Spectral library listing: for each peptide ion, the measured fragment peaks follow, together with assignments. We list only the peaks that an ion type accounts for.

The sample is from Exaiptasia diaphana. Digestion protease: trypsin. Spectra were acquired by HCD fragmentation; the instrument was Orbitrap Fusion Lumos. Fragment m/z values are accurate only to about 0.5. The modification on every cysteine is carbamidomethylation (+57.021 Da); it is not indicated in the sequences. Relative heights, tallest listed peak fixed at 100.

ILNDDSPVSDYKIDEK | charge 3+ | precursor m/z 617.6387
129.16	55	y_1-18
136.13	23	Y immonium
147.16	42	y_1
199.22	100	a_2
227.22	35	b_2
258.22	24	y_2-18
276.20	23	y_2
504.25	19	y_4
597.48	24	y_10(2+)
632.43	17	y_5
698.54	18	y_12(2+)
795.54	18	y_6
813.27	39	y_14(2+)
997.53	24	y_8
1193.64	32	y_10
1194.63	19	y_10+i
ID confidence: 0.99

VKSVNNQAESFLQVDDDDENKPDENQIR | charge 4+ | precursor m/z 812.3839
120.13	29	F immonium
175.15	17	y_1
228.17	9	b_2
288.30	9	y_2
436.45	8	y_7(2+)
530.36	13	y_4
644.32	9	y_16(3+)
659.40	22	y_5
660.43	11	y_5+i
770.44	10	b_7
851.79	29	y_14(2+)
871.46	100	y_7
872.47	45	y_7+i
901.73	57	y_15(2+)
965.61	19	y_16(2+)
999.65	15	y_8
1000.64	9	y_8+i
1022.31	23	y_17(2+)
1039.55	11	b_10-18
1057.61	12	b_10
1058.57	12	b_19-18(2+)
1113.64	10	y_9
1204.66	14	b_11
1205.67	8	b_11+i
ID confidence: 0.99

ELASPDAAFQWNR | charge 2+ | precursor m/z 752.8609
120.06	31	F immonium
157.16	14	y_1-18
159.11	27	W immonium
175.13	26	y_1
215.16	59	a_2
225.18	13	b_2-18
243.17	37	b_2
272.22	14	y_2-17
296.18	14	b_3-18
314.26	17	b_3
383.21	14	b_4-18
475.34	13	y_3
603.35	22	y_4
750.42	34	y_5
821.43	28	y_6
822.47	14	y_6+i
892.47	42	y_7
893.42	19	y_7+i
1007.71	42	y_8
1008.66	20	y_8+i
1104.58	100	y_9
1105.53	58	y_9+i
1191.60	31	y_10
1192.61	15	y_10+i
1262.69	29	y_11
1263.67	20	y_11+i
ID confidence: 0.99